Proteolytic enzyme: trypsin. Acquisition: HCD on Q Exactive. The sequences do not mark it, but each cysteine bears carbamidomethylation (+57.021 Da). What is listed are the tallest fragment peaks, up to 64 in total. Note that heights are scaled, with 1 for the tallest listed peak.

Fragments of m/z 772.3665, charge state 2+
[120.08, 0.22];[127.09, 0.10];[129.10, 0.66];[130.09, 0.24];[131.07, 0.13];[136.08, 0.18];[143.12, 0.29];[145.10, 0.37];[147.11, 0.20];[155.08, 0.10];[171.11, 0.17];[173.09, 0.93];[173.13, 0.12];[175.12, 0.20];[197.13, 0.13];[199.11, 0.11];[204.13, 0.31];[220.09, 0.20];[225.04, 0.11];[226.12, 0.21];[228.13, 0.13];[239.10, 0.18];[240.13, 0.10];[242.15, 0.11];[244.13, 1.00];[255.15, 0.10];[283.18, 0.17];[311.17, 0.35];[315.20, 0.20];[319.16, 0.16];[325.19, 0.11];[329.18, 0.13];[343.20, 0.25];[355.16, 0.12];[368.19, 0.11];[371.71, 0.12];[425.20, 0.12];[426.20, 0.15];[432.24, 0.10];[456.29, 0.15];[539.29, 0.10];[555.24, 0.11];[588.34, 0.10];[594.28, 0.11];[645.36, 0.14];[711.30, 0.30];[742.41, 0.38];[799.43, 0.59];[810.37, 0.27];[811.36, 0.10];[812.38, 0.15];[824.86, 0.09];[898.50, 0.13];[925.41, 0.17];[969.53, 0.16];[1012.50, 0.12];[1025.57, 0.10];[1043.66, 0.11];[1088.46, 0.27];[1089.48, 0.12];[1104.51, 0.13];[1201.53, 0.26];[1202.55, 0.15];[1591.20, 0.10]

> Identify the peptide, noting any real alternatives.
- TAAVLYDVGNDYDK | confident

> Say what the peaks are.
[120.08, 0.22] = n/a;[127.09, 0.10] = n/a;[129.10, 0.66] = y1-H2O;[130.09, 0.24] = y1-NH3;[131.07, 0.13] = n/a;[136.08, 0.18] = Y immonium;[143.12, 0.29] = n/a;[145.10, 0.37] = a2;[147.11, 0.20] = y1;[155.08, 0.10] = b2-H2O;[171.11, 0.17] = n/a;[173.09, 0.93] = b2;[173.13, 0.12] = n/a;[175.12, 0.20] = n/a;[197.13, 0.13] = n/a;[199.11, 0.11] = n/a;[204.13, 0.31] = n/a;[220.09, 0.20] = n/a;[225.04, 0.11] = n/a;[226.12, 0.21] = b3-H2O;[228.13, 0.13] = n/a;[239.10, 0.18] = n/a;[240.13, 0.10] = n/a;[242.15, 0.11] = int AAV;[244.13, 1.00] = b3;[255.15, 0.10] = n/a;[283.18, 0.17] = n/a;[311.17, 0.35] = n/a;[315.20, 0.20] = a4;[319.16, 0.16] = n/a;[325.19, 0.11] = b4-H2O;[329.18, 0.13] = n/a;[343.20, 0.25] = b4;[355.16, 0.12] = n/a;[368.19, 0.11] = n/a;[371.71, 0.12] = n/a;[425.20, 0.12] = y3;[426.20, 0.15] = n/a;[432.24, 0.10] = n/a;[456.29, 0.15] = b5;[539.29, 0.10] = n/a;[555.24, 0.11] = n/a;[588.34, 0.10] = n/a;[594.28, 0.11] = n/a;[645.36, 0.14] = n/a;[711.30, 0.30] = y6;[742.41, 0.38] = n/a;[799.43, 0.59] = n/a;[810.37, 0.27] = y7;[811.36, 0.10] = n/a;[812.38, 0.15] = n/a;[824.86, 0.09] = n/a;[898.50, 0.13] = n/a;[925.41, 0.17] = n/a;[969.53, 0.16] = n/a;[1012.50, 0.12] = n/a;[1025.57, 0.10] = n/a;[1043.66, 0.11] = n/a;[1088.46, 0.27] = y9;[1089.48, 0.12] = n/a;[1104.51, 0.13] = n/a;[1201.53, 0.26] = y10;[1202.55, 0.15] = n/a;[1591.20, 0.10] = n/a

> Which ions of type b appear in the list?
b2, b3, b4 and b5.